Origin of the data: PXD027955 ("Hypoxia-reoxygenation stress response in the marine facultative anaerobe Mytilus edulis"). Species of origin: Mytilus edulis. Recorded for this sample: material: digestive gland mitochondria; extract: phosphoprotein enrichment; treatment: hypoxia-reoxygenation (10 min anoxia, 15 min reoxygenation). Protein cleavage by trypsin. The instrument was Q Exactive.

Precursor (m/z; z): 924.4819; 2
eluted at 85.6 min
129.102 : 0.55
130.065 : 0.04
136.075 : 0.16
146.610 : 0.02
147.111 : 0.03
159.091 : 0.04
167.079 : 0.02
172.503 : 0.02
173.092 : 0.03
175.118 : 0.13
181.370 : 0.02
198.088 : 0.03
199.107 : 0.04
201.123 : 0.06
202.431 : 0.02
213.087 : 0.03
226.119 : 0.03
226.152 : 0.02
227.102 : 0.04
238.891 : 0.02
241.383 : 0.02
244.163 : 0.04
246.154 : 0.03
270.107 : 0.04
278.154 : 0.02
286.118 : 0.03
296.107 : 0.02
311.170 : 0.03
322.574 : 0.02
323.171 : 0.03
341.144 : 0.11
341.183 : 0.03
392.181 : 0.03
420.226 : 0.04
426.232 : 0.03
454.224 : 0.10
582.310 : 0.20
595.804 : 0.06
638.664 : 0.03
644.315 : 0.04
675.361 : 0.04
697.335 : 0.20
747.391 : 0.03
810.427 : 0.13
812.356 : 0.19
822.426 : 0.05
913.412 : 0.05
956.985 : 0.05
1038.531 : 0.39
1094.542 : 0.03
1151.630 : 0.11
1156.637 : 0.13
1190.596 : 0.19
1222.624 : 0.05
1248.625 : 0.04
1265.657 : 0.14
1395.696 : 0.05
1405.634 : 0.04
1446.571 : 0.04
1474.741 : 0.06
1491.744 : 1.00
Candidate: DLKPENILLDDNGHVR
Confidence: high
Mods: none
Formula: C79H130N24O27
Theoretical neutral mass: 1846.9537 Da
Intensity explained: 56%
Bond coverage: 7 of 15
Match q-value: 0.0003
From protein: G protein-coupled receptor kinase (MEDL_46527, A0A8S3TJX5)
Protein positions: 310-325
Protein's organism: Mytilus edulis
Neutral mass: 1846.949 Da
Order not shown by the fragments: D1-K3, P4-E5, N6-I7, N12-V15
Fragment matches:
  175.118 y1
  199.107 internal PE-CO
  201.123 a2
  226.152 internal KP
  227.102 internal PE
  341.144 internal PEN
  454.224 y8-H2O++
  582.310 y5
  697.335 y6
  810.427 b7
  812.356 y7
  1038.531 y9
  1151.630 b10
  1248.625 b11-H2O
  1265.657 y11
  1474.741 y13-NH3
  1491.744 y13